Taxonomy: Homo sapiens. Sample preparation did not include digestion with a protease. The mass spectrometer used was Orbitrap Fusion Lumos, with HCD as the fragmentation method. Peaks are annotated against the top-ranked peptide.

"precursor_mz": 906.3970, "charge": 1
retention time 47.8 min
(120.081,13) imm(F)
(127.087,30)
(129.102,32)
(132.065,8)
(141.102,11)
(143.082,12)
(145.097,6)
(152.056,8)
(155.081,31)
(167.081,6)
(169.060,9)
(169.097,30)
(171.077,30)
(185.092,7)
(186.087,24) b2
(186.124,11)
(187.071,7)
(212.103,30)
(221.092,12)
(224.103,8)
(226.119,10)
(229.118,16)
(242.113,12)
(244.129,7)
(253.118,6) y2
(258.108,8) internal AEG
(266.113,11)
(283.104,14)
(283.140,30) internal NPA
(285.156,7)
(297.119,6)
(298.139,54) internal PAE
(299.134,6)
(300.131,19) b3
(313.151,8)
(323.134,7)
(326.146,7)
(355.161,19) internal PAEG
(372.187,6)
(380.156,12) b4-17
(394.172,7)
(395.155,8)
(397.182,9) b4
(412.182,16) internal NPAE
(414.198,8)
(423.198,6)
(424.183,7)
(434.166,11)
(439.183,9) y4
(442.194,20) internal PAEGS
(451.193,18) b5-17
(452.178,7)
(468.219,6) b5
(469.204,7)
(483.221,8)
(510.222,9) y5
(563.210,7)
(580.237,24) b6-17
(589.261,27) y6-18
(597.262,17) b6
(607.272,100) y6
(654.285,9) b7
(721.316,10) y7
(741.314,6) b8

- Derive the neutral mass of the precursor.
  It is 905.390 Da, since (m/z − 1.00728) × 1 gives that value.

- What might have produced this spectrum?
  GQNPAEGSF [high]

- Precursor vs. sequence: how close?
  The computed m/z is 906.3952; the error is therefore +2.0 ppm.

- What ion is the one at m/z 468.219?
  The ion at m/z 468.219 is b5, corresponding to the first 5 residues (GQNPA), charge 1+.

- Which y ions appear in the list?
  y2, y4, y5, y6 and y7.